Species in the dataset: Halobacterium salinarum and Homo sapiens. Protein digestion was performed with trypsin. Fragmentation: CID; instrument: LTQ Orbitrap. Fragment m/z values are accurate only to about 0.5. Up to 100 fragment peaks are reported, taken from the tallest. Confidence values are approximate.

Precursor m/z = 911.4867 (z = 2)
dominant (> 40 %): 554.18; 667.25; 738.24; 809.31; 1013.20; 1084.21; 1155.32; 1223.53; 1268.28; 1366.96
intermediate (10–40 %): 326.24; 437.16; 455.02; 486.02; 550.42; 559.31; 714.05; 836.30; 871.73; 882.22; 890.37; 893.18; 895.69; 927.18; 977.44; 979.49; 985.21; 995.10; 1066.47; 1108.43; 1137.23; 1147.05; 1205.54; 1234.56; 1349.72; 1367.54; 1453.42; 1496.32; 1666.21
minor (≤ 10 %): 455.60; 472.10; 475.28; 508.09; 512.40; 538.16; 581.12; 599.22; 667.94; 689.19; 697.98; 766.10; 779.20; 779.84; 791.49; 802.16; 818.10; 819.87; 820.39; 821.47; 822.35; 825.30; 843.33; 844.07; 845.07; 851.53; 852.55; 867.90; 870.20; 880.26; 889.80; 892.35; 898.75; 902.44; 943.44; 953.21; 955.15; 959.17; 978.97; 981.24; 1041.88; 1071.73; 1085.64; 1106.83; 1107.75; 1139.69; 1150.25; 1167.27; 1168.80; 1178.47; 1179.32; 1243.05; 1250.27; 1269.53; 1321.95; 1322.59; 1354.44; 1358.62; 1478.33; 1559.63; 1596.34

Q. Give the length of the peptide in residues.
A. 18 residues.

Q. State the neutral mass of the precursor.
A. 1820.959 Da, found by subtracting 1.00728 from the m/z and multiplying the difference by 2.

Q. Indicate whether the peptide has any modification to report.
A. The answer is no.

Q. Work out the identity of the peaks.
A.
- y3, 326.24
- y4, 455.02
- a5, 472.10
- y5, 554.18
- b6-18, 581.12
- b6, 599.22
- y6, 667.25
- b7, 714.05
- y7, 738.24
- y8, 809.31
- b8-18, 825.30
- b8, 843.33
- y9-18, 890.37
- parent-18(2+), 902.44
- y10, 979.49
- b10, 1013.20
- b11-18, 1066.47
- b11, 1084.21
- y11, 1108.43
- b12, 1155.32
- y12, 1223.53
- b13, 1268.28
- y13, 1322.59
- b14, 1367.54

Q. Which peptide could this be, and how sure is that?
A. LDSALVDEAVAALVEGLH
How sure: secure, 99%

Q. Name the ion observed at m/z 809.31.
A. m/z 809.31 corresponds to y8, i.e. the last 8 residues (AALVEGLH), charge 1+.

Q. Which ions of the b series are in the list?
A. b6, b7, b8, b10, b11, b12, b13 and b14.